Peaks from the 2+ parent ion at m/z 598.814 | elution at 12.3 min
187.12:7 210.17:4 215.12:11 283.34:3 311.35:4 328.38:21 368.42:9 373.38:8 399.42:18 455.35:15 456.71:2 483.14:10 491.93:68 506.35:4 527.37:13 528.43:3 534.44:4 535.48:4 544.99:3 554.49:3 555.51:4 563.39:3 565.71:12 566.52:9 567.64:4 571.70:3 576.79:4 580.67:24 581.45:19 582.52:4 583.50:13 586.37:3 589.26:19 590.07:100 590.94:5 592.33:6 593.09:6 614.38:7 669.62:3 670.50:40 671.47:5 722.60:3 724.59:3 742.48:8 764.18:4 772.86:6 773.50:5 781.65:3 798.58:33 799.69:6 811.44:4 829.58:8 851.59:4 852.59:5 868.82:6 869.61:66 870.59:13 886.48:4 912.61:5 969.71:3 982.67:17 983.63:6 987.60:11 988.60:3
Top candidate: DVIAQSQSGTGK[+6.0201] [almost certain, 99%]
Formula: C42[13C]6H83N15O20
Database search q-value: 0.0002
Species: Homo sapiens
Peaks accounted for:
187.12 7 n/a
210.17 4 y2
215.12 11 b2
283.34 3 n/a
311.35 4 y3
328.38 21 b3
368.42 9 y4
373.38 8 n/a
399.42 18 b4
455.35 15 y5
456.71 2 n/a
483.14 10 y10-H2O 2+
491.93 68 y10 2+
506.35 4 n/a
527.37 13 b5
528.43 3 b5 iso1
534.44 4 n/a
535.48 4 n/a
544.99 3 n/a
554.49 3 n/a
555.51 4 n/a
563.39 3 n/a
565.71 12 n/a
566.52 9 n/a
567.64 4 n/a
571.70 3 n/a
576.79 4 n/a
580.67 24 n/a
581.45 19 n/a
582.52 4 n/a
583.50 13 y6
586.37 3 n/a
589.26 19 n/a
590.07 100 parent-H2O 2+
590.94 5 n/a
592.33 6 n/a
593.09 6 n/a
614.38 7 b6
669.62 3 n/a
670.50 40 y7
671.47 5 y7 iso1
722.60 3 n/a
724.59 3 b7-H2O
742.48 8 b7
764.18 4 n/a
772.86 6 n/a
773.50 5 n/a
781.65 3 n/a
798.58 33 y8
799.69 6 y8 iso1
811.44 4 b8-H2O
829.58 8 b8
851.59 4 y9-H2O
852.59 5 y9-NH3
868.82 6 n/a
869.61 66 y9
870.59 13 y9 iso1
886.48 4 b9
912.61 5 n/a
969.71 3 b10-H2O
982.67 17 y10
983.63 6 y10 iso1
987.60 11 b10
988.60 3 b10 iso1

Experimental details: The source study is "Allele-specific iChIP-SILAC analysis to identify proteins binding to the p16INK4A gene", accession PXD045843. The sample is from Homo sapiens. Experimental condition: strain: HCT116; material: cells; treatment: anti-FLAG immunoprecipitation (iChIP of p16INK4A locus). The proteins had been digested by trypsin. Peptides were fragmented with CID and the spectra were recorded on LTQ Orbitrap Velos. Low-resolution MS/MS; allow 0.5 m/z on fragment masses.